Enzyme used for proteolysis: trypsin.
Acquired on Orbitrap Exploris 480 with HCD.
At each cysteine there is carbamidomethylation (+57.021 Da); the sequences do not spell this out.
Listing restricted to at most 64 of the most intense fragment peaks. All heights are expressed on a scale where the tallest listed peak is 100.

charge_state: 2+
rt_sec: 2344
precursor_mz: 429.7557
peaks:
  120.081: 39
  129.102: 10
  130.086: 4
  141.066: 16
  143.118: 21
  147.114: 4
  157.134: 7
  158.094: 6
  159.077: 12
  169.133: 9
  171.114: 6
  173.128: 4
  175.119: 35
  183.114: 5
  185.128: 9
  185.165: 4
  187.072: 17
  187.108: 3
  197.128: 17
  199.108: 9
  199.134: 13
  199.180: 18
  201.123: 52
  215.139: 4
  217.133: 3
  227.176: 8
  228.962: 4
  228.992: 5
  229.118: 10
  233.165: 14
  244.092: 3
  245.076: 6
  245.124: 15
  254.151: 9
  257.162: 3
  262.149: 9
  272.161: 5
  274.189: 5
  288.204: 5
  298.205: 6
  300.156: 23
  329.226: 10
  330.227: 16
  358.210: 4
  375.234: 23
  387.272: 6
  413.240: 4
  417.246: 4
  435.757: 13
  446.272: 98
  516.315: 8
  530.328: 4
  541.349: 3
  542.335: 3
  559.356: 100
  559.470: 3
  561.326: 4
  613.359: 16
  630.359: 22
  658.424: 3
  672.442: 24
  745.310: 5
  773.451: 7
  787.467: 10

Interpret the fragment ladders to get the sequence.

The uncharged mass of the precursor at m/z 429.7557 (2+) is 857.497 Da.

Reading from the C-terminal end, the y series starts at water plus a proton (19.018):
y1 175.119: +156.101 = R
y2 262.149: +87.030 = S
y3 375.234: +113.085 = L/I
y4 446.272: +71.038 = A
y5 559.356: +113.084 = L/I
y6 672.442: +113.086 = L/I
y7 787.467: +115.025 = D
Last y ion to MH+: 71.04 = A

b-ion series, N-terminus onward, starting at 1.007 (a proton):
b(n) 187.072: +186.065 = possibly W, or A + D, or E + G (order not shown)
b(n) 300.156: +113.084 = L/I
b(n) 413.240: +113.084 = L/I

We match the spectrum to ADILAISR, calculated mass 857.497 Da. Note that the steps do not separate L from I.

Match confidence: almost certain, 99%
Interpreted peaks: y5 = 559.356; y4 = 446.272; internal IS = 201.123; y1 = 175.119; y6 = 672.442; y3 = 375.234; b3 = 300.156; internal IL-CO = 199.180; b2 = 187.072; y2-NH3 = 245.124; a2 = 159.077; internal DI = 229.118; y7 = 787.467; internal LA = 185.128; y2 = 262.149; internal IL = 227.176; internal LA-CO = 157.134; y1-NH3 = 158.094; internal IS-H2O = 183.114; a3 = 272.161; y3-NH3 = 358.210; internal IS-CO = 173.128; b4 = 413.240; y5-H2O = 541.349; y5-NH3 = 542.335